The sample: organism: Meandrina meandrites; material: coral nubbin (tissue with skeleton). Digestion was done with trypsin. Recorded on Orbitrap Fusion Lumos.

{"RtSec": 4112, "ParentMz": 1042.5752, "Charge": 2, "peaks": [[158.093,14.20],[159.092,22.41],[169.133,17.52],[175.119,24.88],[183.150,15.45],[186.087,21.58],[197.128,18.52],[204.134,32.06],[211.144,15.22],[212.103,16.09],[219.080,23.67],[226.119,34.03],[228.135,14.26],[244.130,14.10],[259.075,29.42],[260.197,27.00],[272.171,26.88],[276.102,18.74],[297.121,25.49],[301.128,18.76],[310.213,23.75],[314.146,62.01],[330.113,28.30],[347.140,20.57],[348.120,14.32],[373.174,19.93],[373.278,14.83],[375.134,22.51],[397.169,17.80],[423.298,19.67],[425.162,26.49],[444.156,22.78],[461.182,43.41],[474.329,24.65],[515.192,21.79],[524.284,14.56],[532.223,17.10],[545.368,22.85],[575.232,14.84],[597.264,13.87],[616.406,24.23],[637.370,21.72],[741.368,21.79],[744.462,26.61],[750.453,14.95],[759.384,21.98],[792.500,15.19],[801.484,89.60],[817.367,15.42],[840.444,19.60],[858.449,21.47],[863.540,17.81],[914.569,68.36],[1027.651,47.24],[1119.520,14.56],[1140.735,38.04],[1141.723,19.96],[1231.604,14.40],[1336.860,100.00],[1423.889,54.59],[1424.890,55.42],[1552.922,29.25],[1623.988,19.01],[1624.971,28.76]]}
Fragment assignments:
260.197,y2 +LK
373.278,y3 +L
474.329,y4 +T
545.368,y5 +A
616.406,y6 +A
744.462,y8 +GA
801.484,y9 +G
914.569,y10 +L
1027.651,y11 +L
1140.735,y12 +L
1336.860,y14 +PV
1423.889,y15 +S
1552.922,y16 +E
186.087,b2 +NA
314.146,b3 +Q
461.182,b4 +M[Oxidation]
532.223,b5 +A
297.121,b3-NH3
444.156,b4-NH3
515.192,b5-NH3
597.264,b6-CH4SO
158.093,a2
169.133,internal-PV-CO
197.128,internal-PV
219.080,internal-M[Oxidation]A
226.119,internal-AAT-H2O
228.135,internal-LGG
244.130,internal-AAT
276.102,internal-QM[Oxidation]
310.213,internal-PVL
330.113,internal-M[Oxidation]AE-H2O
347.140,internal-AQM[Oxidation]
348.120,internal-M[Oxidation]AE
423.298,internal-PVLL
1424.890,y15 M+1
Possible identities: {"NAQM[Oxidation]AESPVLLLGGAAATLLK": 0.99}
Mods: oxidation on M4; Chemical formula: C91H158N24O29S; Precursor error: +0.5 ppm; Neutral mass: 2083.136 Da; Order taken from the database: N1-A2, P8-V9, G14-A15, L20-K21